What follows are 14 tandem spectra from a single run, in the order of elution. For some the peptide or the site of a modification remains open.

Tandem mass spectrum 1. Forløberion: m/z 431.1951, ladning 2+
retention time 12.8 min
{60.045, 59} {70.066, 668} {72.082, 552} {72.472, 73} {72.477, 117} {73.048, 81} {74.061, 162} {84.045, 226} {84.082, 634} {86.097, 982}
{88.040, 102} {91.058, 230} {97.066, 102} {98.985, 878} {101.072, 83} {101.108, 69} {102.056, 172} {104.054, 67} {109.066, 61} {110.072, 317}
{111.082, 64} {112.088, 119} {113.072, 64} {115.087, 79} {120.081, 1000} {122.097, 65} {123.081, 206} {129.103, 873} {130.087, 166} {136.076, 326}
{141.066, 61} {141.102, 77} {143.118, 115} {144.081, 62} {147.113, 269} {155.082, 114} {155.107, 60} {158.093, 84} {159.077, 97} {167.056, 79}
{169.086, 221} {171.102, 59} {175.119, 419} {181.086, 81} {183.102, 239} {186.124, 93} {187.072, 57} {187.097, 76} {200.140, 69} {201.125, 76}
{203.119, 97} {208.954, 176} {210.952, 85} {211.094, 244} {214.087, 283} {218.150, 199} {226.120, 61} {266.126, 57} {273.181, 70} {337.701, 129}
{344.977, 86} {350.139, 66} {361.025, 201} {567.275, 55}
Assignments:
- 147.113: y1
- 218.150: y2
- 567.275: y5
- 129.103: y1-18
- 130.087: y1-17
- 200.140: y2-18
- 201.125: y2-17
- 60.045: imm S
- 84.082: imm K-17
- 88.040: imm D
- 101.108: imm K
- 104.054: imm M
- 120.081: imm F
Hits:
1. FM[Oxidation]SFDAK [probable, 90%]
Modifications: oxidation on M2 | Mass error: +2.1 ppm | Backbone bonds with an ion: 3 of 6 | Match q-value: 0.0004

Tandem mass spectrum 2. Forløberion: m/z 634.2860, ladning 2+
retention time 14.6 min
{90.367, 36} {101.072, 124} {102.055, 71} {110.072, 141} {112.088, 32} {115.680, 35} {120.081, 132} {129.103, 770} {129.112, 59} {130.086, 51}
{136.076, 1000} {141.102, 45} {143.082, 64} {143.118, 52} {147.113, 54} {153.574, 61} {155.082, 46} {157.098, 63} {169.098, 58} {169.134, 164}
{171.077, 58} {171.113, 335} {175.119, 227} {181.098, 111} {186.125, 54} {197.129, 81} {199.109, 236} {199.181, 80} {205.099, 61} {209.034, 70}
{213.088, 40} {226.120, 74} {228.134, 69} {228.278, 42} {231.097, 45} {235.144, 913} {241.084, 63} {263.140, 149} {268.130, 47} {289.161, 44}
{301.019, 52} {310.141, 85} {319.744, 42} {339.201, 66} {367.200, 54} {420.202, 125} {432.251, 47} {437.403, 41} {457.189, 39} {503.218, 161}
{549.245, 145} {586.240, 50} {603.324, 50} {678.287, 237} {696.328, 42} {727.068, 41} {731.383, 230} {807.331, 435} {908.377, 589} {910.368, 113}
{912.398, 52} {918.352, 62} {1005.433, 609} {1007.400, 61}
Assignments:
- 175.119: y1
- 289.161: y2
- 420.202: y3
- 549.245: y4
- 678.287: y5
- 807.331: y6
- 908.377: y7
- 1005.433: y8
- 503.218: y8^2
- 263.140: b2
- 235.144: a2
- 169.134: internal VP-28
- 171.113: internal PT-28
- 181.098: internal PT-18
- 197.129: internal VP
- 199.109: internal PT
- 213.088: internal TE-18
- 231.097: internal TE
- 457.189: internal PTEE
- 102.055: imm E
- 112.088: imm R-17
- 129.112: imm R
- 136.076: imm Y
Hits:
1. YVPTEEEMNR [secure, 99%]
Modifications: none | Mass error: +1.9 ppm | Backbone bonds with an ion: 8 of 9 | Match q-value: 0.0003

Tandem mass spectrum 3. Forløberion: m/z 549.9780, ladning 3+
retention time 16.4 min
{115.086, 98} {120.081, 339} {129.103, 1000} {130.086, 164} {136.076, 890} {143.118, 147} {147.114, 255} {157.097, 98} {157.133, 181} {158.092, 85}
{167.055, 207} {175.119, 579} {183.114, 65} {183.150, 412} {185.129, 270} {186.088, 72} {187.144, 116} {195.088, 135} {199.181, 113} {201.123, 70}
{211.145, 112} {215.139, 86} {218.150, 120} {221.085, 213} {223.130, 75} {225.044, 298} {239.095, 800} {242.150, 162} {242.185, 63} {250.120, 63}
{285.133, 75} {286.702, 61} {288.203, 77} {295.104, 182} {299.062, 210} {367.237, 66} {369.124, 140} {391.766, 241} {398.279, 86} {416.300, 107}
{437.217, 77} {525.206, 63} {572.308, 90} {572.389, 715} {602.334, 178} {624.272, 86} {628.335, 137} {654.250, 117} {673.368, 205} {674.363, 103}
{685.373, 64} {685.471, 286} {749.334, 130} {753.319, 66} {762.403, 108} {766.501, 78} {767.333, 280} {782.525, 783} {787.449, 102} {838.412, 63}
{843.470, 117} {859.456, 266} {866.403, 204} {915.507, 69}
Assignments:
- 175.119: y1
- 288.203: y2
- 416.300: y3
- 572.389: y5
- 286.702: y5^2
- 685.471: y6
- 782.525: y7
- 391.766: y7^2
- 437.217: b4
- 767.333: b7
- 866.403: b8
- 158.092: y1-17
- 215.139: a2
- 838.412: a8
- 367.237: internal VPIG
- 398.279: internal IGVK
Hits:
1. IEGHTDNVPIGVKLR [secure, 99%]
Modifications: none | Mass error: +1.1 ppm | Backbone bonds with an ion: 8 of 14 | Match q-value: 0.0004

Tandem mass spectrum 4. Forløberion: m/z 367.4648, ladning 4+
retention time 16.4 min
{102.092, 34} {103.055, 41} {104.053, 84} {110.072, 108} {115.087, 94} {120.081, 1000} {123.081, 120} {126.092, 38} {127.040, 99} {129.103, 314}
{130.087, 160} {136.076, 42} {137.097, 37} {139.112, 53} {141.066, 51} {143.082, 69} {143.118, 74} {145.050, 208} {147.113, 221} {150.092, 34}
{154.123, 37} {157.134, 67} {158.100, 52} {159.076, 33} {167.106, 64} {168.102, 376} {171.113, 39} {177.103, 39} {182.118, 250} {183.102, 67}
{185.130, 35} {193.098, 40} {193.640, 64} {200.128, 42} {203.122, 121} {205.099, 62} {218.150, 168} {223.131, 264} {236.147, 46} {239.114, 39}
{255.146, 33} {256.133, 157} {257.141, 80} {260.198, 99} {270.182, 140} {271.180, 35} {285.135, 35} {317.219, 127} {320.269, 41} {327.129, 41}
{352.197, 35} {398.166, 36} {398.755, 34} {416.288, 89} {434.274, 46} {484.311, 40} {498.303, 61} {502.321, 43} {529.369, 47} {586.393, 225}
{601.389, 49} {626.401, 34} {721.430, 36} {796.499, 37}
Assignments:
- 147.113: y1
- 260.198: y2
- 498.303: y4
- 626.401: y5
- 796.499: y7
- 398.755: y7^2
- 434.274: y8^2
- 143.082: b2
- 129.103: y1-18
- 130.087: y1-17
- 398.166: b5-18
- 115.087: a2
- 110.072: imm H
Hits:
1. AADGTALAGLKTHLK [secure, 99%]
Modifications: none | Mass error: +3.3 ppm | Backbone bonds with an ion: 7 of 14 | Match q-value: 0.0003
Probable co-eluting peptide: FGIVVAK, charge 2, m/z 367.24; its peaks: b2 205.099, y2 218.150, y3 317.219, y4 416.288, y5 529.369, y6 586.393

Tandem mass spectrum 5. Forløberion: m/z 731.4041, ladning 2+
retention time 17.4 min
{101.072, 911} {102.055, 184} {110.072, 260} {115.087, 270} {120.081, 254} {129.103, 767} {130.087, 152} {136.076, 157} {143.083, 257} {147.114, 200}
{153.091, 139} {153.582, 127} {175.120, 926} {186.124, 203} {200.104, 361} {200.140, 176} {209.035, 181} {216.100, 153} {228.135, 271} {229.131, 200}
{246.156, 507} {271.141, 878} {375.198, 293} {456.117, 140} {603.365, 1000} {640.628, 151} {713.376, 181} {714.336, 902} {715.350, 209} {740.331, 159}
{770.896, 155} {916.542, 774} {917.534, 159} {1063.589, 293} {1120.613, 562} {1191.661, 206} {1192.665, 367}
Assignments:
- 175.120: y1
- 603.365: y5
- 916.542: y8
- 1063.589: y9
- 1120.613: y10
- 1191.661: y11
- 143.083: b2
- 271.141: b3
- 713.376: b8-18
- 115.087: a2
- 186.124: internal GK
- 200.104: internal AQ
- 101.072: imm Q
- 120.081: imm F
Hits:
1. AAQAGFGKQPAFIR [secure, 99%]
Modifications: none | Mass error: +3.3 ppm | Backbone bonds with an ion: 7 of 13 | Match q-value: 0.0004

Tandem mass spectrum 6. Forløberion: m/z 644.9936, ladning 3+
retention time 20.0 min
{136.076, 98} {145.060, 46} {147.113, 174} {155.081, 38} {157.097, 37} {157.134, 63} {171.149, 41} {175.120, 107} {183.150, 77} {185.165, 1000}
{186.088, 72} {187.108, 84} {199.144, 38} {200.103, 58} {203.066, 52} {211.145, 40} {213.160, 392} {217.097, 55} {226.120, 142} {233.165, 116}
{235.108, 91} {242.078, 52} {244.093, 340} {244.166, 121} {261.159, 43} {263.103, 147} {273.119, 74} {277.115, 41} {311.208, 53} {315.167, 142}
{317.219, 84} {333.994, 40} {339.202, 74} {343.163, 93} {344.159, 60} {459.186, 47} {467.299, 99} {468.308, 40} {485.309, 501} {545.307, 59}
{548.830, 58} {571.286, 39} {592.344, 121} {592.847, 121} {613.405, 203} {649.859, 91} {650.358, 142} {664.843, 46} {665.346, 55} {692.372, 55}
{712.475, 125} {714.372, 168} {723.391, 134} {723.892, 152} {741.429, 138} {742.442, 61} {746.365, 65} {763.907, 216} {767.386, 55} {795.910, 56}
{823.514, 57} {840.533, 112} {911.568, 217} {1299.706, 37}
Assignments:
- 175.120: y1
- 746.365: y14^2
- 795.910: y15^2
- 244.093: b3
- 343.163: b4
- 767.386: y9-64
- 714.372: y14-64^2
- 763.907: y15-64^2
- 315.167: a4
- 136.076: imm Y
Hits:
1. AGDVVVIRYEGPSGGPGM[Oxidation]R [uncertain, 60%]

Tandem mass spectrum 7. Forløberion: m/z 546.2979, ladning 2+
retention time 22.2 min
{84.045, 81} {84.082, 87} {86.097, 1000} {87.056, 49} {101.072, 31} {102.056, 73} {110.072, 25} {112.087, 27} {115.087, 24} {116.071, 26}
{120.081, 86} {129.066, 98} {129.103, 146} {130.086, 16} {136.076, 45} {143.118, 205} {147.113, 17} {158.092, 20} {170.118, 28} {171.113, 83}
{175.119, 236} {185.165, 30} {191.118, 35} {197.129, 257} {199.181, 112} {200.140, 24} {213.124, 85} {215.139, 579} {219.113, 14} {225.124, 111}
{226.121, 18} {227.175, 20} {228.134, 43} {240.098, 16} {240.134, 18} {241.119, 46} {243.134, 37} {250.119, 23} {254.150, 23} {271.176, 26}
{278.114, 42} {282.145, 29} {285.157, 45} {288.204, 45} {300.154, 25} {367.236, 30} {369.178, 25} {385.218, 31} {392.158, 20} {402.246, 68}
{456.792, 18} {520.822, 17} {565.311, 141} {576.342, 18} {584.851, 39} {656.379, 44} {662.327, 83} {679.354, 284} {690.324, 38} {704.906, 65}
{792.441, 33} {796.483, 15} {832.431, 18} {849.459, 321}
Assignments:
- 175.119: y1
- 288.204: y2
- 402.246: y3
- 565.311: y4
- 679.354: y5
- 792.441: y6
- 849.459: y7
- 243.134: b2
- 300.154: b3
- 158.092: y1-17
- 271.176: y2-17
- 385.218: y3-17
- 662.327: y5-17
- 832.431: y7-17
- 225.124: b2-18
- 282.145: b3-18
- 102.056: a1
- 215.139: a2
- 143.118: internal IG-28
- 171.113: internal IG
- 200.140: internal LN-28
- 228.134: internal LN
- 250.119: internal NY-28
- 278.114: internal NY
- 285.157: internal GLN
- 392.158: internal NYN
- 84.045: imm E-18
- 86.097: imm L/I
- 87.056: imm N
- 112.087: imm R-17
- 136.076: imm Y
Hits:
1. EIGLNYNIR [secure, 99%]
Modifications: none | Mass error: +3.8 ppm | Backbone bonds with an ion: 7 of 8 | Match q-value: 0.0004

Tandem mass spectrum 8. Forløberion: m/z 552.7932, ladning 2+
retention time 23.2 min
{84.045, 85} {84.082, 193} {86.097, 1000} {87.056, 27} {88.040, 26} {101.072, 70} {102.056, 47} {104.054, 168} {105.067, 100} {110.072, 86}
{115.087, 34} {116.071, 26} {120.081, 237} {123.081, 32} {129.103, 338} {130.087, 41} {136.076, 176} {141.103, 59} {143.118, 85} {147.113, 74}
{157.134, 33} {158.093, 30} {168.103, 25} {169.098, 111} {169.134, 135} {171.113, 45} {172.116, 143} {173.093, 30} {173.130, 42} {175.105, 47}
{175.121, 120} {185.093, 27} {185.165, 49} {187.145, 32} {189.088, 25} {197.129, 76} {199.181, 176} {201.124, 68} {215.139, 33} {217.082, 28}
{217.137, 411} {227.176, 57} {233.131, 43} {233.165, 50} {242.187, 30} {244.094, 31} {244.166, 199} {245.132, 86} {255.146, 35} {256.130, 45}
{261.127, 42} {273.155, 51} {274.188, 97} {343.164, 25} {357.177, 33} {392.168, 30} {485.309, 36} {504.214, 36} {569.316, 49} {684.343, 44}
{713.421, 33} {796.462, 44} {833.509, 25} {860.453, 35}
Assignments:
- 147.113: y1
- 244.166: y2
- 485.309: y4
- 713.421: y6
- 860.453: y7
- 245.132: b2
- 392.168: b3
- 129.103: y1-18
- 130.087: y1-17
- 796.462: y7-64
- 684.343: b6-64
- 217.137: a2
- 357.177: internal IDQ
- 504.214: internal M[Oxidation]IDQ
- 84.045: imm Q-17
- 84.082: imm K-17
- 86.097: imm L/I
- 88.040: imm D
- 101.072: imm Q
- 104.054: imm M
Hits:
1. MIM[Oxidation]IDQLPK [probable, 95%]
Modifications: oxidation on M3 | Mass error: -0.0 ppm | Backbone bonds with an ion: 5 of 8 | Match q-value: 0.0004

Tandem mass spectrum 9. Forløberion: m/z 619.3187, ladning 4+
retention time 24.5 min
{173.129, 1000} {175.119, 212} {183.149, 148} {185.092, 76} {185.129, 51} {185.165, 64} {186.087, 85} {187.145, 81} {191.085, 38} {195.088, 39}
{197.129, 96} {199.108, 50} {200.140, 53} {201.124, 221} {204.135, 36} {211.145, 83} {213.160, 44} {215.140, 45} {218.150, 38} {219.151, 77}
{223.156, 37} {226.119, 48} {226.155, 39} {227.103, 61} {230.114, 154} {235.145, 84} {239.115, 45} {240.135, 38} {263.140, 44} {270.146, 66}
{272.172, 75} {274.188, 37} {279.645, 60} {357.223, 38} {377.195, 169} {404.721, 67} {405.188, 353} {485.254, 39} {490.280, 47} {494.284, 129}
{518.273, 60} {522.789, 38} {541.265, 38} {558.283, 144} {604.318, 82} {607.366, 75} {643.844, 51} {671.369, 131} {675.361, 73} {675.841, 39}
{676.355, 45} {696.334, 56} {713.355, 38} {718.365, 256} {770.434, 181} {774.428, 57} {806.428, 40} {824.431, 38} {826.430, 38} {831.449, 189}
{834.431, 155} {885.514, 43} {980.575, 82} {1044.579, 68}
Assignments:
- 175.119: y1
- 274.188: y2
- 558.283: y4
- 279.645: y4^2
- 671.369: y5
- 834.431: y6
- 1044.579: y8
- 522.789: y8^2
- 201.124: b2
- 357.223: y3-64
- 494.284: y4-64
- 607.366: y5-64
- 770.434: y6-64
- 980.575: y8-64
- 270.146: b3-18
- 173.129: a2
- 230.114: internal SAA
Hits:
1. SLSAALDTHGKDFSPIYIHM[Oxidation]VR [probable, 90%]
Modifications: oxidation on M20 | Mass error: +1.3 ppm | Backbone bonds with an ion: 7 of 21 | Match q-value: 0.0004

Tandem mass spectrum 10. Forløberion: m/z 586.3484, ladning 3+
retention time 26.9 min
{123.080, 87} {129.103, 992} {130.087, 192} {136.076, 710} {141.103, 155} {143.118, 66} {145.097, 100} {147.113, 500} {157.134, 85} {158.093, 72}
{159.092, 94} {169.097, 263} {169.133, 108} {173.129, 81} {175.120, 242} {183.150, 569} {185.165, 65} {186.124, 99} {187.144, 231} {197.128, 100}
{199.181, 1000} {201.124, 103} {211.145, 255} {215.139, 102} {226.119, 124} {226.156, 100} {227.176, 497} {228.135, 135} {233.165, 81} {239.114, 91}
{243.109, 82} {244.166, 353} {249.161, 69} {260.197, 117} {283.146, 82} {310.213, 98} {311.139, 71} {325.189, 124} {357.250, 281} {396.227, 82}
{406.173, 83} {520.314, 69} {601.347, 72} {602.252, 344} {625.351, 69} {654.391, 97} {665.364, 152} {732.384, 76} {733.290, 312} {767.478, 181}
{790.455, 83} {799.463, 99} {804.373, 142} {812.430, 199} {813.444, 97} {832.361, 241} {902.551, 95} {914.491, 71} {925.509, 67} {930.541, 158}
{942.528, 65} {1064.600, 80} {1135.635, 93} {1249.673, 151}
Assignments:
- 147.113: y1
- 260.197: y2
- 357.250: y3
- 520.314: y4
- 1064.600: y9
- 1135.635: y10
- 1249.673: y11
- 227.176: b2
- 129.103: y1-18
- 130.087: y1-17
- 199.181: a2
- 325.189: internal PIN
- 396.227: internal APIN
- 136.076: imm Y
Hits:
1. LIAPINASDLKTYPLK [secure, 99%]
Modifications: none | Mass error: +5.6 ppm | Backbone bonds with an ion: 8 of 15 | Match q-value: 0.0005

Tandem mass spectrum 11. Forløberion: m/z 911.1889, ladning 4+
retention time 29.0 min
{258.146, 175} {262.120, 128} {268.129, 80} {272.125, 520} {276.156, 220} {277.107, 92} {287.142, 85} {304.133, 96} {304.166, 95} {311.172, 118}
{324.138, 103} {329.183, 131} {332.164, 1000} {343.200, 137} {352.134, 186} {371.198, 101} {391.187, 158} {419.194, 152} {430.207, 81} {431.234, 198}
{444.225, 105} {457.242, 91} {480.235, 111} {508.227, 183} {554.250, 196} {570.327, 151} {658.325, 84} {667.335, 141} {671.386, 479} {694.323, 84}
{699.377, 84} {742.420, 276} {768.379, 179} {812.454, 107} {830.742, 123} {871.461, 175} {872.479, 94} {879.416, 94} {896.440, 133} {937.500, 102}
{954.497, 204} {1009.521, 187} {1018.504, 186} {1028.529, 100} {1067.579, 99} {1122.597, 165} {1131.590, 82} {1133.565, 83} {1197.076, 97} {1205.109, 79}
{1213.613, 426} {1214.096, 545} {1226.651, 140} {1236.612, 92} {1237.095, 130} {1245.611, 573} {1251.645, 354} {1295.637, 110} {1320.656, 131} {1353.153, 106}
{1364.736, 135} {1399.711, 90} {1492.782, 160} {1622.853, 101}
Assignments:
- 671.386: y6
- 742.420: y7
- 871.461: y8
- 1018.504: y9
- 1131.590: y10
- 1197.076: y22^2
- 1245.611: y23^2
- 830.742: y23^3
- 332.164: b3
- 431.234: b4
- 1236.612: y23-18^2
- 1237.095: y23-17^2
- 304.166: a3
- 262.120: internal GFG
- 272.125: internal GVD
- 304.133: internal VM[Oxidation]G
- 343.200: internal TQL
- 352.134: internal M[Oxidation]GF
- 419.194: internal FGVD
Hits:
1. SMLVM[Oxidation]GFGVDVPTGDTNERDSTGKIM[Oxidation]EAPTQLGR [probable, 90%]
Modifications: oxidation on M5 and oxidation on M26 | Mass error: +2.6 ppm | Backbone bonds with an ion: 9 of 33 | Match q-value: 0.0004
Probable co-eluting peptide: AKEQIEILQTLYDEK, charge 2, m/z 910.99; its peaks: y2 276.156, b3 329.183, y3 391.187, b4 457.242, y4 554.250, b5 570.327, y5 667.335, y6 768.379, b7 812.454, y7 896.440, y8 1009.521, y10 1251.645, y11 1364.736

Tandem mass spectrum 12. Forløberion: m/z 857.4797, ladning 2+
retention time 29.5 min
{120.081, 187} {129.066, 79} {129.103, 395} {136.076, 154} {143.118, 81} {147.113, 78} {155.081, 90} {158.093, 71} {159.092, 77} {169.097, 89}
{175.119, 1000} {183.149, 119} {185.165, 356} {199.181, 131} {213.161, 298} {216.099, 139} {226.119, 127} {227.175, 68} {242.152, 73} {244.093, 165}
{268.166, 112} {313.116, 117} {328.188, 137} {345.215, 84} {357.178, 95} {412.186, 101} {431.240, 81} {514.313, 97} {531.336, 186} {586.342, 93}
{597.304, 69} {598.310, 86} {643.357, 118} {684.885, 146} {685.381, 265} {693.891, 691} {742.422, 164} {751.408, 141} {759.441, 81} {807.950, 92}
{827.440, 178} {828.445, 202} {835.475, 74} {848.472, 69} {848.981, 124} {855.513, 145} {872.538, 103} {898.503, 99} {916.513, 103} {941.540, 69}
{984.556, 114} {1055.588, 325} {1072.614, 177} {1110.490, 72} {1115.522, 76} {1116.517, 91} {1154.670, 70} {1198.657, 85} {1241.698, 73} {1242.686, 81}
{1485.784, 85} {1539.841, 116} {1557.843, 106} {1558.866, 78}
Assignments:
- 175.119: y1
- 531.336: y4
- 759.441: y6
- 872.538: y7
- 1072.614: y9
- 586.342: y10^2
- 693.891: y12^2
- 751.408: y13^2
- 807.950: y14^2
- 213.161: b2
- 328.188: b3
- 1539.841: b14
- 158.093: y1-17
- 514.313: y4-17
- 643.357: y5-17
- 742.422: y6-17
- 855.513: y7-17
- 984.556: y8-17
- 1055.588: y9-17
- 1154.670: y10-17
- 1241.698: y11-17
- 684.885: y12-18^2
- 685.381: y12-17^2
- 185.165: a2
- 848.472: parent-18^2
- 848.981: parent-17^2
- 216.099: internal QS
- 244.093: internal DQ
- 357.178: internal LDQ
Hits:
1. VLDQSVAEIVETVRR [secure, 99%]
Modifications: none | Mass error: +1.6 ppm | Backbone bonds with an ion: 9 of 14 | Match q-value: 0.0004

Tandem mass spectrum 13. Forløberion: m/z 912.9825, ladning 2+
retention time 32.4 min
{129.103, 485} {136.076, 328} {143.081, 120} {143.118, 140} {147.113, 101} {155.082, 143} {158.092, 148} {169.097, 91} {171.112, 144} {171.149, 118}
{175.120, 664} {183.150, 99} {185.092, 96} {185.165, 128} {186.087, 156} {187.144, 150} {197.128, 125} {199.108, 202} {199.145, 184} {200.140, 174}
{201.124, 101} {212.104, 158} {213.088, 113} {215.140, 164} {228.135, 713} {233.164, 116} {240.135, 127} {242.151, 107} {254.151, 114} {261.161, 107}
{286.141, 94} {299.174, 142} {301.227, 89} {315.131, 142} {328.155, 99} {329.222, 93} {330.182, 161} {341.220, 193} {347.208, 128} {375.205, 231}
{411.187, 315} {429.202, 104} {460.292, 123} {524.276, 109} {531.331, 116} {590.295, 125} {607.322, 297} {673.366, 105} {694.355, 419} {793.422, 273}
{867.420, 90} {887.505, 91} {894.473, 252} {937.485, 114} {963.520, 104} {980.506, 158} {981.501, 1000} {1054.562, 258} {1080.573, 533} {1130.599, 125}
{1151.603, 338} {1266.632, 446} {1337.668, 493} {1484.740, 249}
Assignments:
- 175.120: y1
- 607.322: y5
- 694.355: y6
- 793.422: y7
- 894.473: y8
- 981.501: y9
- 1080.573: y10
- 1151.603: y11
- 1266.632: y12
- 1337.668: y13
- 1484.740: y14
- 228.135: b3
- 341.220: b4
- 158.092: y1-17
- 590.295: y5-17
- 200.140: a3
- 143.118: internal GI-28
- 171.112: internal GI
- 185.092: internal SP
- 199.108: internal PT
- 201.124: internal TV
- 233.164: internal LF-28
- 261.161: internal LF
- 286.141: internal DAV
- 136.076: imm Y
Hits:
1. GGILFADAVSTVSPTYAR [secure, 99%]
Modifications: none | Mass error: +4.8 ppm | Backbone bonds with an ion: 12 of 17 | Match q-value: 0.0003

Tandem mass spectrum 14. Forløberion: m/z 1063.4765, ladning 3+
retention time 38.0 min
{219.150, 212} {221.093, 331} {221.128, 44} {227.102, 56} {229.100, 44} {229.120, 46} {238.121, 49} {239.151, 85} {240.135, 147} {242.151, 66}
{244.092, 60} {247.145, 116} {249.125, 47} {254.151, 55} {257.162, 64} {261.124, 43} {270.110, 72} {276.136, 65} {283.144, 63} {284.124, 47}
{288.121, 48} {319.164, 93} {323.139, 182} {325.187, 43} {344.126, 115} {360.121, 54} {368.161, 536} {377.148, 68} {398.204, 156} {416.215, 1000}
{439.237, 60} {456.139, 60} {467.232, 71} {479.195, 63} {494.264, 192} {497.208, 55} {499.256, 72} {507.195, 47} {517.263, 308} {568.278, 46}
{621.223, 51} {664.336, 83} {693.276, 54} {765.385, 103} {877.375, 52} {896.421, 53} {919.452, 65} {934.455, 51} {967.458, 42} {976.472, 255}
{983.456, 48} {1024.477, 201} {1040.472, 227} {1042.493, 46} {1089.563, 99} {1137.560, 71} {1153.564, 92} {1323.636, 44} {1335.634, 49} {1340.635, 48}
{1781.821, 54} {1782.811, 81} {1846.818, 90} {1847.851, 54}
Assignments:
- 319.164: y3
- 416.215: y4
- 517.263: y5
- 664.336: y6
- 765.385: y7
- 896.421: y8
- 967.458: y9
- 1024.477: y10
- 1137.560: y11
- 1323.636: y12
- 221.093: b2
- 368.161: b3
- 467.232: b4
- 398.204: y4-18
- 499.256: y5-18
- 1781.821: y16-64
- 1042.493: y18-18^2
- 693.276: b6-18
- 439.237: a4
- 219.150: internal FV-28
- 221.128: internal TF-28
- 229.120: internal VE
- 242.151: internal IGA
- 247.145: internal FV
- 249.125: internal TF
- 257.162: internal QK
- 270.110: internal PDG
- 276.136: internal FQ
- 360.121: internal PM[Oxidation]D
- 377.148: internal DGGF
- 1782.811: y16-64 isotope
Hits:
1. GYFVEDDGGFQKPM[Oxidation]DYWIGAMTFTPDGK [probable, 90%]
Modifications: oxidation on M14 | Mass error: +4.2 ppm | Backbone bonds with an ion: 13 of 27 | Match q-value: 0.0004

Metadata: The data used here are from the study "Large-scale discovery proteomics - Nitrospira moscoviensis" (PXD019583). Organism: Nitrospira moscoviensis. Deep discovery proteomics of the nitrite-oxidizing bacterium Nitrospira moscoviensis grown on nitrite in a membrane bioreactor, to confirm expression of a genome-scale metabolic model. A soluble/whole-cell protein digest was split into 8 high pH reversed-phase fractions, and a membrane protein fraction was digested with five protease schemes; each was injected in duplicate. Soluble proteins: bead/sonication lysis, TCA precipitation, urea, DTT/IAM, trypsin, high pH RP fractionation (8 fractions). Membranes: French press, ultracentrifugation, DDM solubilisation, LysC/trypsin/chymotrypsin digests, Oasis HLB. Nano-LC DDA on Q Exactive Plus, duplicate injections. The protease here was trypsin.